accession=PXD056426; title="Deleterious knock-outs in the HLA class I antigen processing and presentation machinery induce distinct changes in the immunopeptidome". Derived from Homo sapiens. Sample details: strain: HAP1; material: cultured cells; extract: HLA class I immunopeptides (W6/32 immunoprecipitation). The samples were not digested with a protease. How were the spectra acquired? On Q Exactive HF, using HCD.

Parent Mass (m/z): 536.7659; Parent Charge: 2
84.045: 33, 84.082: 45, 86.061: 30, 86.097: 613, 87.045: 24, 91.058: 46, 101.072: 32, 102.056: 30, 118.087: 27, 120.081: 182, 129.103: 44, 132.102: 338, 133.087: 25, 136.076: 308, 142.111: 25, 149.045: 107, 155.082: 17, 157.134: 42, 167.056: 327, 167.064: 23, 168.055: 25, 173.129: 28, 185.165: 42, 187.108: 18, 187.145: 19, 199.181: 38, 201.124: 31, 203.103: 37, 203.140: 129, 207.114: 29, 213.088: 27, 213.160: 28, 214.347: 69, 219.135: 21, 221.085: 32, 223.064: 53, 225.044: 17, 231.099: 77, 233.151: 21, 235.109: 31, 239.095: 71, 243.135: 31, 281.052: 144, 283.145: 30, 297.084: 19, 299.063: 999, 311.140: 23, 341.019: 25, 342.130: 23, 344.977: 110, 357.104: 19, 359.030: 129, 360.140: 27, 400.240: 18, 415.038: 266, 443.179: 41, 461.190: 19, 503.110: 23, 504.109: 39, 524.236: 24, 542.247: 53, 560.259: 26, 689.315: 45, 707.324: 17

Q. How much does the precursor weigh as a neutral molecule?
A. Mass (neutral) 1071.517 Da, computed as (m/z − 1.00728) × 2.

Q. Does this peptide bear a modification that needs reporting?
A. No, none.

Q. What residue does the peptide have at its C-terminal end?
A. Leucine or isoleucine, symbol L/I.

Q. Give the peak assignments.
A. 132.10: y1 +L | 203.14: y2 +A | 231.10: b2 +TE | 360.14: b3 +E | 461.19: b4 +T | 560.26: b5 +V | 707.32: b6 +F | 213.09: b2-18 | 342.13: b3-18 | 443.18: b4-18 | 542.25: b5-18 | 689.32: b6-18 | 203.10: a2 | 84.05: imm(E-18) | 86.10: imm(L/I) | 102.06: imm(E) | 120.08: imm(F) | 136.08: imm(Y)

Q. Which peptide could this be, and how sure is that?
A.
- TEETVFYAL, probability 0.99

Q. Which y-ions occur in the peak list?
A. y1 and y2.